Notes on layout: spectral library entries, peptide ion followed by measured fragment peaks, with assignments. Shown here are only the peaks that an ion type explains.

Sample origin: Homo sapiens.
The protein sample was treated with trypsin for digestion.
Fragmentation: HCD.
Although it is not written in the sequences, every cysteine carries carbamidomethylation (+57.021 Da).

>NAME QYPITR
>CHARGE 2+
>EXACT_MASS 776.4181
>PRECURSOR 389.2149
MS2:
• 136.075,8 (Y immonium)
• 175.118,7 (y1)
• 183.149,6 (internal-PI-CO)
• 211.143,3 (internal-PI)
• 243.655,38 (y4++)
• 259.139,4 (y2-NH3)
• 264.133,19 (a2)
• 274.118,12 (b2-H2O)
• 275.101,2 (b2-NH3)
• 276.166,14 (y2)
• 292.128,2 (b2)
• 312.191,1 (internal-PIT)
• 372.154,2 (b3-NH3)
• 380.210,24 (precursor-H2O++)
• 468.294,2 (y4-H2O)
• 469.275,5 (y4-NH3)
• 486.302,100 (y4)
• 649.364,2 (y5)
Probability correct: 0.95

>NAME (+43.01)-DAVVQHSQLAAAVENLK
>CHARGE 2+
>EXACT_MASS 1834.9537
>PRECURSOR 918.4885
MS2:
• 129.103,27 (y1-H2O)
• 147.113,37 (y1)
• 230.077,54 (b2)
• 244.093,13 (internal-EN)
• 260.197,19 (y2)
• 301.151,26 (a3)
• 329.146,100 (b3)
• 339.167,24 (internal-ENL-H2O)
• 343.162,16 (internal-VEN)
• 357.177,30 (internal-ENL)
• 357.213,15 (y3-NH3)
• 374.240,29 (y3)
• 414.196,14 (internal-AVEN)
• 428.214,34 (b4)
• 456.245,27 (internal-VENL)
• 503.283,23 (y4)
• 511.256,25 (b9++)
• 546.775,19 (b10++)
• 582.295,17 (b11++)
• 602.349,18 (y5)
• 640.851,23 (y12++)
• 673.388,21 (y6)
• 744.427,22 (y7)
• 815.465,29 (y8)
• 908.426,20 (b8)
• 928.545,14 (y9)
• 1021.503,29 (b9)
• 1092.549,18 (b10)
• 1143.638,33 (y11)
• 1163.583,20 (b11)
• 1234.619,18 (b12)
• 1280.696,33 (y12)
• 1391.729,19 (y13-NH3)
• 1408.759,13 (y13)
Probability correct: 0.99